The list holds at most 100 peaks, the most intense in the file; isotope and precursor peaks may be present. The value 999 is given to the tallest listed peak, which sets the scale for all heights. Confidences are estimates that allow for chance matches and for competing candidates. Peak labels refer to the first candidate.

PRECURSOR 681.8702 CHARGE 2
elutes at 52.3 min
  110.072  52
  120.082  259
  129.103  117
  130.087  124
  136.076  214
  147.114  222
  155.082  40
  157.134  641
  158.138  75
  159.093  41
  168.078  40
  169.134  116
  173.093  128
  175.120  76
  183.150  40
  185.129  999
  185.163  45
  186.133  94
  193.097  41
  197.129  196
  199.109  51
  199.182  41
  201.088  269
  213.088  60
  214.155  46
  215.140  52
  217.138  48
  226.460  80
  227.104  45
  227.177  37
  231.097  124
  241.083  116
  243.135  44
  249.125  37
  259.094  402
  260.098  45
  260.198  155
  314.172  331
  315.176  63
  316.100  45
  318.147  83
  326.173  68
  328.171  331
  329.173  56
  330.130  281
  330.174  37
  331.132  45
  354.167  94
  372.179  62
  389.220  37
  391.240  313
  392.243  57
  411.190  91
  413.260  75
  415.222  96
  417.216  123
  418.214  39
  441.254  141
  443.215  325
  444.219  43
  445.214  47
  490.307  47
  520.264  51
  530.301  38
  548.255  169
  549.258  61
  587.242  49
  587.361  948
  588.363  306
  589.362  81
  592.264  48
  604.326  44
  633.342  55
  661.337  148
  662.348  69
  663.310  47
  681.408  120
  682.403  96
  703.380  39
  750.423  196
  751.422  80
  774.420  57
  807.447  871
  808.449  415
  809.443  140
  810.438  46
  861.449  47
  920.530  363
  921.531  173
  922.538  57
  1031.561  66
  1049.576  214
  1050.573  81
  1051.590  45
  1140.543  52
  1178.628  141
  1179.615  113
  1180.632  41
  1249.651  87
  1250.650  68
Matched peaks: y_1 +K = 147.11, y_2 +I = 260.20, y_3 +M = 391.24, y_4 +V = 490.31, y_5 +P = 587.36, y_6 +Y = 750.42, y_7 +G = 807.45, y_8 +I = 920.53, y_9 +E = 1049.58, y_10 +E = 1178.63, y_11 +A = 1249.65, b_2 +LA = 185.13, b_3 +E = 314.17, b_4 +E = 443.22, y_1-H2O = 129.10, y_1-NH3 = 130.09, y_9-H2O = 1031.56, a_2 = 157.13, a_4 = 415.22, int. PV-CO = 169.13, int. AE-CO = 173.09, int. PV = 197.13, int. AE = 201.09, int. EI-CO = 215.14, int. EE-CO = 231.10, int. EE-H2O = 241.08, int. EI = 243.14, int. EE = 259.09, int. GYP = 318.15, int. PVM = 328.17, int. AEE = 330.13, int. EEI-H2O = 354.17, int. EEI = 372.18, int. GYPV = 417.22, int. PVMI = 441.25, immonium Y = 136.08, a_2 M+1 = 158.14, b_2 M+1 = 186.13, int. EE M+1 = 260.10, b_3 M+1 = 315.18, int. PVM M+1 = 329.17, int. AEE M+1 = 331.13, y_3 M+1 = 392.24, b_4 M+1 = 444.22, y_5 M+1 = 588.36, y_5 M+2 = 589.36, y_6 M+1 = 751.42, y_7 M+1 = 808.45, y_8 M+1 = 921.53, y_8 M+2 = 922.54, y_9 M+1 = 1050.57, y_11 M+1 = 1250.65
Suggested sequence: LAEEIGYPVMIK, probability 0.99
Theoretical neutral mass: 1361.7265 Da; Precursor mass error: -0.5 ppm; Intensity explained: 78%; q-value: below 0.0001

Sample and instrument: Digested with trypsin. Fragmentation mode: HCD.